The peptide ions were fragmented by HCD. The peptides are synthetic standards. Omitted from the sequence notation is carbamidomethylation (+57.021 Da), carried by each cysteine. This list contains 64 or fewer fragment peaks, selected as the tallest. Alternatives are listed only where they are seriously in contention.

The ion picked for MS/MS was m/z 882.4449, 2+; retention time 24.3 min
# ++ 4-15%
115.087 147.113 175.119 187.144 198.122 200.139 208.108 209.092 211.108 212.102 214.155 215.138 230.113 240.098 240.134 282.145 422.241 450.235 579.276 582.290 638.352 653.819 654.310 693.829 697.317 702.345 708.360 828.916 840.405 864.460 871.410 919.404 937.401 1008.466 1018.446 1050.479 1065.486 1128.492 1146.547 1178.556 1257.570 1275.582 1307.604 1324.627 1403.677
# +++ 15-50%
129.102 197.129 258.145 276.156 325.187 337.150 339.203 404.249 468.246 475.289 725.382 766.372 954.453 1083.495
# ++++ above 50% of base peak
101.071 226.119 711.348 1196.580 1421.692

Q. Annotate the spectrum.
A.
  101.071 immonium Q
  129.102 y1-H2O+
  147.113 y1+
  187.144 a2+
  197.129 b2-H2O+
  198.122 internal QP-CO
  200.139 internal AK
  212.102 internal TQ-H2O
  215.138 b2+
  226.119 internal QP
  230.113 internal TQ
  258.145 y2-H2O+
  276.156 y2+
  325.187 b3-H2O+
  339.203 internal PQL
  404.249 y3+
  422.241 b4-H2O+
  450.235 internal SYAK
  468.246 internal PQLE
  475.289 y4+
  582.290 internal PQLEN
  638.352 y5+
  653.819 y11-H2O++
  654.310 y11-NH3++
  697.317 internal PQLEND
  702.345 y12-H2O++
  708.360 y6-NH3+
  711.348 y12++
  725.382 y6+
  766.372 y13-H2O++
  840.405 y7+
  954.453 y8+
  1065.486 y9-H2O+
  1083.495 y9+
  1178.556 y10-H2O+
  1196.580 y10+
  1307.604 y11-NH3+
  1324.627 y11+
  1403.677 y12-H2O+
  1421.692 y12+

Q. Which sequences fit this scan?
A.
1. LTQPQLENDSYAKEK (0.99)

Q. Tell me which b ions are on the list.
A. b2.